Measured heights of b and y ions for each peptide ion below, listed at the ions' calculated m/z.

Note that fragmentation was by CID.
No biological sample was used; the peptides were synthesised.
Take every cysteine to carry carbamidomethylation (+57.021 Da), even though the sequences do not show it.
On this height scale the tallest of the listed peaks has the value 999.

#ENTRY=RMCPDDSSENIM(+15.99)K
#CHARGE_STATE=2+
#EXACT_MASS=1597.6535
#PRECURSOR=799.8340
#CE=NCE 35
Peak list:
288.149 37 b2+
294.148 110 y2+
369.179 3 y6++
407.232 43 y3+
448.180 107 b3+
470.208 4 y8++
475.179 9 b8++
521.275 159 y4+
527.721 19 y9++
539.700 17 b9++
545.232 11 b4+
576.248 3 y10++
596.721 134 b10++
650.318 23 y5+
653.264 186 b11++
656.263 36 y11++
660.259 469 b5+
721.783 16 y12++
726.781 66 b12++
737.350 83 y6+
775.286 999 b6+
824.382 470 y7+
862.318 103 b7+
939.409 291 y8+
949.350 103 b8+
1078.393 394 b9+
1151.489 66 y10+
1192.436 296 b10+
1305.520 524 b11+
1311.519 13 y11+
1442.560 7 y12+
1452.555 131 b12+

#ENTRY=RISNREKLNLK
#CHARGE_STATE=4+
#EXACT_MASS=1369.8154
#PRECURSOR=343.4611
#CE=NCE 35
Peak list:
147.113 180 y1+
179.116 14 b3++
236.137 94 b4++
244.166 129 y4++
248.825 17 y6+++
252.809 11 b6+++
260.197 147 y2+
270.192 203 b2+
300.859 60 y7+++
308.213 62 y5++
314.188 259 b5++
333.202 999 b8+++
338.873 115 y8+++
357.224 177 b3+
367.884 42 y9+++
371.216 376 b9+++
374.240 314 y3+
378.709 234 b6++
442.757 926 b7++
450.785 53 y7++
471.267 56 b4+
487.324 296 y4+
499.299 163 b8++
507.806 195 y8++
551.322 148 y9++
556.320 160 b9++
607.864 46 y10++
612.862 18 b10++
615.419 9 y5+
627.369 18 b5+
744.461 5 y6+
756.411 1 b6+

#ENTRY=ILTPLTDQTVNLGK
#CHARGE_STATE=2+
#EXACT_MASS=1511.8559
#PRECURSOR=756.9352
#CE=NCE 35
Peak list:
227.175 38 b2+
317.218 22 y3+
328.223 134 b3+
380.222 1 y7++
425.276 9 b4+
431.261 68 y4+
488.259 5 y9++
530.330 17 y5+
538.360 27 b5+
593.327 999 y11++
631.377 28 y6+
639.408 58 b6+
643.851 699 y12++
700.393 40 y13++
759.436 1 y7+
874.463 72 y8+
882.493 17 b8+
975.511 100 y9+
983.541 5 b9+
1082.609 55 b10+
1088.595 20 y10+
1185.647 450 y11+
1196.652 23 b11+
1286.695 116 y12+
1309.736 39 b12+
1366.758 25 b13+

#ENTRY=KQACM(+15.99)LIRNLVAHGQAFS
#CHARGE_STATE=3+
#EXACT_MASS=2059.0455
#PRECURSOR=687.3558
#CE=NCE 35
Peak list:
253.118 59 y2+
257.161 39 b2+
318.136 22 b5++
324.155 20 y3+
328.198 21 b3+
359.169 35 y7++
431.220 26 b7++
452.214 47 y4+
465.246 31 y9++
488.229 45 b4+
509.235 67 y5+
509.270 67 b8++
522.267 36 y10++
566.292 70 b9++
600.318 94 y11++
622.834 359 b10++
635.264 979 b5+
646.294 449 y6+
656.860 126 y12++
672.368 298 b11++
707.887 211 b12++
713.402 36 y13++
717.331 156 y7+
748.348 21 b6+
776.416 451 b13++
804.927 159 b14++
816.400 85 y8+
861.432 106 b7+
866.935 95 y15++
868.956 222 b15++
902.453 388 y16++
904.475 540 b16++
929.484 110 y9+
966.483 999 y17++
978.009 162 b17++
1017.533 32 b8+
1043.527 79 y10+
1131.576 28 b9+
1199.628 17 y11+
1244.660 4 b10+
1414.766 11 b12+
1425.796 1 y13+

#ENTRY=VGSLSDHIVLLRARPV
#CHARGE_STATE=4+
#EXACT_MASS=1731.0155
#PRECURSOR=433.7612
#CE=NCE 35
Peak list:
157.097 18 b2+
200.131 1 y5+++
215.139 1 y2+
244.129 4 b3+
308.543 1 y8+++
346.238 1 y9+++
348.669 3 b7++
356.235 1 y6++
357.213 1 b4+
371.240 1 y3+
391.924 34 y10+++
405.211 5 b8++
412.777 5 y7++
442.277 1 y4+
444.245 1 b5+
454.602 2 b13+++
459.277 49 y12+++
462.311 35 y8++
496.972 49 y13+++
506.635 1 b14+++
511.287 1 b10++
518.853 27 y9++
525.982 422 y14+++
538.986 404 b15+++
544.990 999 y15+++
559.272 2 b6+
567.830 1 b11++
587.383 6 y10++
598.378 1 y5+
644.896 7 y11++
645.880 1 b12++
681.399 1 b13++
688.412 35 y12++
696.331 1 b7+
711.462 1 y6+
744.954 4 y13++
807.976 1 b15++
809.415 1 b8+

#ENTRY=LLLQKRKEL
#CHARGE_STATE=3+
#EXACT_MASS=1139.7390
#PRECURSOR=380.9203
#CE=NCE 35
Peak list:
132.102 2 y1+
227.175 98 b2+
261.145 1 y2+
273.174 1 y4++
337.221 11 y5++
340.259 2 b3+
389.239 1 y3+
401.251 37 y6++
440.808 16 b7++
457.793 999 y7++
468.318 1 b4+
505.329 26 b8++
514.335 418 y8++
545.341 1 y4+
596.413 1 b5+
673.436 4 y5+
801.494 1 y6+
880.609 1 b7+

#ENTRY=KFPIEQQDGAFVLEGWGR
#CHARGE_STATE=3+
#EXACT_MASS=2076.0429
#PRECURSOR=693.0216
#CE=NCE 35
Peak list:
209.614 1 y3++
232.140 97 y2+
238.124 2 y4++
276.171 16 b2+
308.179 5 b5++
359.188 34 y6++
372.208 17 b6++
373.223 7 b3+
408.722 47 y7++
418.220 193 y3+
436.237 9 b7++
475.241 759 y4+
482.256 94 y8++
486.307 34 b4+
517.775 4 y9++
522.261 11 b9++
546.285 15 y10++
604.284 544 y5+
615.350 53 b5+
631.314 111 b11++
667.828 31 y12++
680.848 434 b12++
717.368 713 y6+
731.857 11 y13++
737.390 471 b13++
743.409 26 b6+
796.379 24 y14++
801.912 999 b14++
816.436 193 y7+
830.422 297 b15++
852.921 1 y15++
871.467 25 b7+
901.447 34 y16++
923.462 366 b16++
963.505 77 y8+
974.981 17 y17++
986.494 75 b8+
1034.542 6 y9+
1043.516 11 b9+
1091.563 9 y10+
1114.553 92 b10+
1206.590 5 y11+
1261.621 34 b11+
1334.649 1 y12+
1360.690 23 b12+
1473.774 1 b13+

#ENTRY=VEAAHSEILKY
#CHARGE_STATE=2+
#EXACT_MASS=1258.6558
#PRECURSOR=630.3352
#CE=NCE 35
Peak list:
182.081 39 y1+
229.118 85 b2+
298.145 7 b6++
300.155 75 b3+
310.176 200 y2+
333.197 4 y5++
371.193 39 b4+
376.713 1 y6++
419.209 9 b8++
423.260 86 y3+
445.243 47 y7++
475.751 27 b9++
480.761 52 y8++
508.251 164 b5+
516.280 390 y9++
536.344 61 y4+
539.798 724 b10++
580.801 74 y10++
595.283 76 b6+
665.387 29 y5+
724.326 79 b7+
752.419 118 y6+
837.410 247 b8+
889.478 183 y7+
950.494 999 b9+
960.515 67 y8+
1031.552 134 y9+
1078.589 75 b10+
1160.595 6 y10+

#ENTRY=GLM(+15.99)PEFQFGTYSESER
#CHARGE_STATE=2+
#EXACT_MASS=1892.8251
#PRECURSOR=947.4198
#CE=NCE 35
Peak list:
304.162 10 y2+
318.148 76 b3+
391.194 93 y3+
415.201 8 b4+
464.704 1 y8++
520.236 59 y4+
538.238 2 y9++
544.244 30 b5+
602.267 4 y10++
607.268 290 y5+
675.802 14 y11++
691.312 134 b6+
740.323 17 y12++
770.332 174 y6+
819.371 185 b7+
871.379 87 y7+
918.909 17 y15++
928.401 474 y8+
966.439 126 b8+
1023.460 38 b9+
1075.469 405 y9+
1124.508 42 b10+
1203.528 248 y10+
1287.571 97 b11+
1350.596 165 y11+
1374.604 41 b12+
1479.639 15 y12+
1503.646 41 b13+
1576.691 999 y13+
1590.678 16 b14+
1719.721 31 b15+
1723.727 1 y14+
1836.811 1 y15+

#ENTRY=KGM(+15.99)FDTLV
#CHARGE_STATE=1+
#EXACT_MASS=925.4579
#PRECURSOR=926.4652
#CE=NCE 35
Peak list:
332.218 3 y3+
333.159 19 b3+
447.245 11 y4+
480.228 44 b4+
594.313 28 y5+
595.254 348 b5+
696.302 168 b6+
741.349 30 y6+
798.370 79 y7+
809.386 999 b7+

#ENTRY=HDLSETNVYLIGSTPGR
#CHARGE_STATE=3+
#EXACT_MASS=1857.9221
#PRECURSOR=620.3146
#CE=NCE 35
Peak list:
175.119 5 y1+
227.108 22 b4++
232.140 4 y2+
253.093 6 b2+
259.140 1 y5++
329.193 382 y3+
342.153 4 b6++
344.193 31 y7++
366.177 6 b3+
399.175 19 b7++
400.735 36 y8++
430.241 273 y4+
448.709 73 b8++
453.209 8 b4+
482.267 85 y9++
517.273 330 y5+
530.241 276 b9++
574.294 837 y6+
582.252 167 b5+
586.783 799 b10++
588.822 22 y11++
643.325 999 b11++
671.836 739 b12++
683.299 5 b6+
687.378 226 y7+
715.352 355 b13++
765.875 164 b14++
797.342 55 b7+
800.462 62 y8+
803.925 5 y15++
814.402 40 b15++
842.912 14 b16++
861.439 5 y16++
896.411 105 b8+
963.526 42 y9+
1059.474 118 b9+
1062.594 6 y10+
1172.558 176 b10+
1176.637 1 y11+
1285.642 8 b11+
1342.664 2 b12+